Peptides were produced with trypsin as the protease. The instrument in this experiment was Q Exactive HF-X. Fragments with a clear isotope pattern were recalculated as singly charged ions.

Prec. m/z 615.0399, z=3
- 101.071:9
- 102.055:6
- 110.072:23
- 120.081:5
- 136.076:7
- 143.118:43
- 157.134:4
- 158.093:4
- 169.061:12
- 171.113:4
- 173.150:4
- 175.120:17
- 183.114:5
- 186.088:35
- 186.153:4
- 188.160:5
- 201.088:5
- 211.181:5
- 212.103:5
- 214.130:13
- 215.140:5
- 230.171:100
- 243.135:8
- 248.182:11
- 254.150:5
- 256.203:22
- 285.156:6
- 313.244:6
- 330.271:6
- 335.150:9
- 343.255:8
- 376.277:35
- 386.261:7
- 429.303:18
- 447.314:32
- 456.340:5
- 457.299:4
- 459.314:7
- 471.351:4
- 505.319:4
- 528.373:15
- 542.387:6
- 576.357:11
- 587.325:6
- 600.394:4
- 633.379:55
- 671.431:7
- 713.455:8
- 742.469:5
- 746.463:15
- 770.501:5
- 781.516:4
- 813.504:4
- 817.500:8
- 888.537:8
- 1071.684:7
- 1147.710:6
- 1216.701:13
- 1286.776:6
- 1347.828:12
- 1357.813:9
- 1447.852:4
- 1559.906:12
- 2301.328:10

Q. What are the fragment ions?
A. 376.277 y1 +K(tmt), 447.314 y2 +A, 576.357 y3 +E, 633.379 y4 +G, 746.463 y5 +L, 817.500 y6 +A, 888.537 y7 +A, 186.088 b2 +GQ, 285.156 b3 +V, 713.455 b5 +AK(tmt), 429.303 y2-H2O, 169.061 b2-NH3, 158.093 a2, 528.373 internal VAK(tmt), 542.387 internal AK(tmt)L, 600.394 internal K(tmt)LE, 671.431 internal AK(tmt)LE, 101.071 immonium Q, 102.055 immonium E, 230.171 cleaved tag

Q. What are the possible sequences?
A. GQVAK(tmt)LEAALGEAK(tmt)
How sure: near certain